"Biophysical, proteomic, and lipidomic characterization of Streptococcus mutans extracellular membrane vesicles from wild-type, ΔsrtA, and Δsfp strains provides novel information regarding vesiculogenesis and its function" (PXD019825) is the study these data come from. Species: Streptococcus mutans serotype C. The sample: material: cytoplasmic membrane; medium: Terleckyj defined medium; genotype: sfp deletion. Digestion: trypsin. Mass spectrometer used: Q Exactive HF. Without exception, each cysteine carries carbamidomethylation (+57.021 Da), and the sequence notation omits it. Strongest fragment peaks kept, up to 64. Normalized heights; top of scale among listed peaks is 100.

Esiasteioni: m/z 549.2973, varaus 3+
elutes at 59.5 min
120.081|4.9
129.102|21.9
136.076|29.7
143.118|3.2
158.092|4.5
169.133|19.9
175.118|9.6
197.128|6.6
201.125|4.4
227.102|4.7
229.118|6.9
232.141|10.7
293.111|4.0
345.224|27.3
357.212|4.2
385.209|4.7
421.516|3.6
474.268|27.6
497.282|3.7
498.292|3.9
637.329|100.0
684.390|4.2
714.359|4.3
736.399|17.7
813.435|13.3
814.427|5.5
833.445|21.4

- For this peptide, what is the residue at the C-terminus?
  That is arginine (R).

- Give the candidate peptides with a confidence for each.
  VKEVLDEPVYELGR
Certainty: confident
Alternative assignments: nothing close

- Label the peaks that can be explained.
  175.118 [y1]; 232.141 [y2]; 345.224 [y3]; 474.268 [y4]; 637.329 [y5]; 736.399 [y6]; 833.445 [y7]; 357.212 [b3]; 684.390 [b6]; 813.435 [b7]; 158.092 [y1-NH3]; 169.133 [int(PV-CO)]; 197.128 [int(PV)]; 201.125 [int(EV-CO)]; 227.102 [int(EP)]; 229.118 [int(EV)]; 293.111 [int(YE)]; 136.076 [imm(Y)]

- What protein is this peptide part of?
  Phosphoribosylformylglycinamidine cyclo-ligase (purM, Q8DWL1), residues 315 to 328.

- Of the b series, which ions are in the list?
  b3, b6 and b7.

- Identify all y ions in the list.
  y1, y2, y3, y4, y5, y6 and y7.

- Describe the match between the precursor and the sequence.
  Computed m/z 549.2980, giving -1.3 ppm error.